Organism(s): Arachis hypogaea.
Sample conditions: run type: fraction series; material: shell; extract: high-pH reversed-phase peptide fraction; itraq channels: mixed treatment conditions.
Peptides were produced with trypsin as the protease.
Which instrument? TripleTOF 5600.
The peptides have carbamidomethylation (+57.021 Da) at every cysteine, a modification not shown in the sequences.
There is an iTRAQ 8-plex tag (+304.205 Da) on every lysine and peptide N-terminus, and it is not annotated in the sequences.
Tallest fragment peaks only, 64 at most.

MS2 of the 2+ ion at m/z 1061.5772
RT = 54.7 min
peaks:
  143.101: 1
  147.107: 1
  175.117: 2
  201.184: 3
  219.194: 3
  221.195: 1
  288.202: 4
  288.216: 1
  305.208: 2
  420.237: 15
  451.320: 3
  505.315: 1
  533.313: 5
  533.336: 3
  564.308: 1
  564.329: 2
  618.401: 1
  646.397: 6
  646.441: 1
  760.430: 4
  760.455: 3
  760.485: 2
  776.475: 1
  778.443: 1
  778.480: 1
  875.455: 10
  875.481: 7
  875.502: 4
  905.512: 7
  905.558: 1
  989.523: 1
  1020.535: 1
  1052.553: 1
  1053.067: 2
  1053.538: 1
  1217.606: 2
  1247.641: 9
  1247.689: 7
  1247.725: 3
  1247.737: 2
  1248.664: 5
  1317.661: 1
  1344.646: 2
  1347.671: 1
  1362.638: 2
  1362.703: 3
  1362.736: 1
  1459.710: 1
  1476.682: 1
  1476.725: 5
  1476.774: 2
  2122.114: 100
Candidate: DLINN[+0.9840]GGLDELVFELR, 0.99
Monoisotopic mass: 2121.1261 Da; Mass error: +6.5 ppm; Explained intensity: 71%; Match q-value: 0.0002
Labelled peaks:
2122.114: prec
420.237: b1
1247.641: y11
905.512: y7
875.481: b5
646.397: b3
1476.725: y13
533.313: b2
288.202: y2
1362.703: y12
760.455: b4
175.117: y1
1053.067: prec-NH3²⁺
1020.535: y8
776.475: y6
1459.710: y13-NH3
564.308: y4
618.401: a3
1052.553: prec-H2O²⁺
989.523: b7